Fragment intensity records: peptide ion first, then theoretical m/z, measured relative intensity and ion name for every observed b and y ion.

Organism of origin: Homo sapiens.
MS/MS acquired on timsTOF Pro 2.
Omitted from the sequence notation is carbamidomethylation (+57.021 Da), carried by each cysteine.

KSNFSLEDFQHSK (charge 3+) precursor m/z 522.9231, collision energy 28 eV
• 234.1448 → 44 y_2
• 371.2037 → 100 y_3
• 381.1825 → 37 y_6^2
• 477.2456 → 67 b_4
• 499.2623 → 22 y_4
• 545.7618 → 23 y_9^2
• 564.2776 → 57 b_5
• 646.3307 → 72 y_5
• 677.3617 → 56 b_6
• 761.3577 → 62 y_6
• 806.4043 → 11 b_7
• 890.4003 → 69 y_7
• 921.4312 → 28 b_8
• 1090.5164 → 9 y_9

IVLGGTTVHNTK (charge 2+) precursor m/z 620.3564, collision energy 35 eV
• 362.2034 → 25 y_3
• 440.2867 → 44 b_5
• 499.2623 → 100 y_4
• 598.3307 → 15 y_5
• 699.3784 → 59 y_6
• 800.4261 → 8 y_7
• 857.4476 → 39 y_8
• 914.4690 → 68 y_9
• 992.5524 → 49 b_10
• 1027.5531 → 8 y_10
• 1126.6215 → 8 y_11

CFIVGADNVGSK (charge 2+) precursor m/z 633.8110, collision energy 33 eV
• 291.1663 → 9 y_3
• 308.1064 → 62 b_2
• 390.2347 → 12 y_4
• 421.1904 → 67 b_3
• 504.2776 → 13 y_5
• 520.2588 → 12 b_4
• 577.2803 → 6 b_5
• 619.3046 → 8 y_6
• 690.3417 → 14 y_7
• 747.3632 → 100 y_8
• 763.3444 → 4 b_7
• 846.4316 → 55 y_9
• 877.3873 → 5 b_8
• 959.5156 → 29 y_10
• 1106.5841 → 9 y_11

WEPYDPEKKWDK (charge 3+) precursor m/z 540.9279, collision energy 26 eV
• 465.7558 → 62 y_7^2
• 576.3140 → 39 y_4
• 604.8010 → 87 y_9^2
• 653.3273 → 100 y_10^2
• 704.4090 → 48 y_5
• 737.8355 → 68 b_11^2
• 833.4516 → 42 y_6
• 930.5043 → 45 y_7
• 1208.5946 → 25 y_9